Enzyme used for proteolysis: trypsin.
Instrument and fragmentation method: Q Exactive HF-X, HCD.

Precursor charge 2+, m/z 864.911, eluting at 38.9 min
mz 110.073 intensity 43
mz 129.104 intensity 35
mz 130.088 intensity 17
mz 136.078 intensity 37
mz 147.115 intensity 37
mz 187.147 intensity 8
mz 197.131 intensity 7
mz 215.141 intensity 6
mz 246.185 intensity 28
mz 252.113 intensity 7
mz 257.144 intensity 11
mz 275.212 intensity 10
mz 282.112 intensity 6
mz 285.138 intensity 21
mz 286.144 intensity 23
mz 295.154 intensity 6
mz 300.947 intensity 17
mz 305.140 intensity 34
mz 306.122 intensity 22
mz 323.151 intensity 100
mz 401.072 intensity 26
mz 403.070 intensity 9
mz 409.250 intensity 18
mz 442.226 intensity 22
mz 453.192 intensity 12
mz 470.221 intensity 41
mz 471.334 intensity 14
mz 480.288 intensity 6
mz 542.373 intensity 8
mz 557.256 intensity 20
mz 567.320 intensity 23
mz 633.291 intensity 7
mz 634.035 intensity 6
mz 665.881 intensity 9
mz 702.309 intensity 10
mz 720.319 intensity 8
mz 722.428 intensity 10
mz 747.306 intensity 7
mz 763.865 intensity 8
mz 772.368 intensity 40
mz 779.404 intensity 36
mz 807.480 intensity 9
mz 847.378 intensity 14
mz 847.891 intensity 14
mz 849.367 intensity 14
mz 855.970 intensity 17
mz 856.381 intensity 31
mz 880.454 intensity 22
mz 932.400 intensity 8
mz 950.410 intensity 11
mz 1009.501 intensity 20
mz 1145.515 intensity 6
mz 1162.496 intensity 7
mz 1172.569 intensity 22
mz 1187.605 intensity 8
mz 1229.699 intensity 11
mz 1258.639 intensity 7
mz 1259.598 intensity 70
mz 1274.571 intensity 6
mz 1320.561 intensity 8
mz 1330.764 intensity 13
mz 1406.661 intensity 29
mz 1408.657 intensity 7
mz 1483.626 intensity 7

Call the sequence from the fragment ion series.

Precursor: m/z 864.911; charge: 2+; neutral mass: 1727.807 Da.

y series (read from the C-terminus; start 19.018, water plus a proton):
y1 147.115: +128.097 = K
y2 246.185: +99.070 = V
y3 409.250: +163.065 = Y
y4 480.288: +71.038 = A
y5 567.320: +87.032 = S
y7 779.404: +212.084 = maybe D + P; order not shown
y8 880.454: +101.050 = T
y9 1009.501: +129.047 = E
y10 1172.569: +163.068 = Y
y11 1259.598: +87.029 = S
y12 1406.661: +147.063 = F
Delta mass, final y ion to intact peptide (MH+): 322.15 = a stretch that the mass alone does not identify

b ladder as read from the N-terminus, with a proton (1.007) as the base:
b 323.151: +322.144 = a stretch that the mass alone does not identify
b 470.221: +147.070 = F
b 557.256: +87.035 = S
b 720.319: +163.063 = Y
b 849.367: +129.048 = E
b 950.410: +101.043 = T
b 1162.496: +212.086 = maybe D + P; order not shown
b 1320.561: +158.065 = maybe A + S, or G + T; order not shown
b 1483.626: +163.065 = Y
What is left from the last b ion to MH+ less water: 227.18 = maybe K + V; order not shown

What the steps support is [322.144]FSYET[212.086]SAYVK; they leave the rest open.

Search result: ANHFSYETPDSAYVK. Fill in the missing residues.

The gap of 322.144 is ANH, calculated 322.139.
The gap of 212.086 is PD, calculated 212.080.
Whole peptide: calculated 1727.779 Da, measured 1727.807.

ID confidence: 0.99
Ions assigned: imm H = 110.073, y1-H2O = 129.104, y1-NH3 = 130.088, imm Y = 136.078, y1 = 147.115, y2 = 246.185, int NH = 252.113, int HF-CO = 257.144, int HF = 285.138, a3 = 295.154, b3-H2O = 305.140, b3-NH3 = 306.122, b3 = 323.151, y3 = 409.250, a4 = 442.226, b4-NH3 = 453.192, b4 = 470.221, y4 = 480.288, b5 = 557.256, y5 = 567.320, b6-H2O = 702.309, b6 = 720.319, y13²⁺ = 772.368, y7 = 779.404, b7 = 849.367, y8 = 880.454, b8-H2O = 932.400, b8 = 950.410, y9 = 1009.501, b10 = 1162.496, y10 = 1172.569, y11 = 1259.598, b12 = 1320.561, y12 = 1406.661, b13 = 1483.626